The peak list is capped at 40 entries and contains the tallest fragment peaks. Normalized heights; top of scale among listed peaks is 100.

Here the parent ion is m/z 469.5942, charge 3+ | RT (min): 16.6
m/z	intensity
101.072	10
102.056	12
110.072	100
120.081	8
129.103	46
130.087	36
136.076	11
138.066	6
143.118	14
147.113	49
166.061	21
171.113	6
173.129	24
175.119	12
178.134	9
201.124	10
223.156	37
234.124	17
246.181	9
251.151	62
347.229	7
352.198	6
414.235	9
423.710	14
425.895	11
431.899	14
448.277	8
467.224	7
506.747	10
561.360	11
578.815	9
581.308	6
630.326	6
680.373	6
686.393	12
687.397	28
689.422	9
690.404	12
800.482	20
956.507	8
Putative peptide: LHTVEHELTTVK
Probability correct: 99%
Calculated monoisotopic mass: 1405.7565 Da; Precursor error: +3.0 ppm; Share of listed intensity explained: 69%; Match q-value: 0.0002; From protein: Major antigen-like (LOC116302482, A0A6P8ILJ0); Protein positions: 2848-2859; Stretches of unproven order: none
Fragment ions: 147.113 [y1], 246.181 [y2], 347.229 [y3], 448.277 [y4], 561.360 [y5], 690.404 [y6], 414.235 [y7^2+], 956.507 [y8], 578.815 [y10^2+], 431.899 [y11^3+], 251.151 [b2], 352.198 [b3], 423.710 [b7^2+], 129.103 [y1-H2O], 130.087 [y1-NH3], 223.156 [a2], 173.129 [internal TV-CO], 201.124 [internal TV], 467.224 [internal HTVE], 102.056 [E immonium], 110.072 [H immonium]

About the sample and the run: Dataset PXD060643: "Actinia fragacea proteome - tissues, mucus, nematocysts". The sample was taken from Actinia fragacea. Sample conditions: extract: SDT buffer protein extract, trypsin digest. The proteins were cleaved with trypsin. Setup: Q Exactive HF, HCD.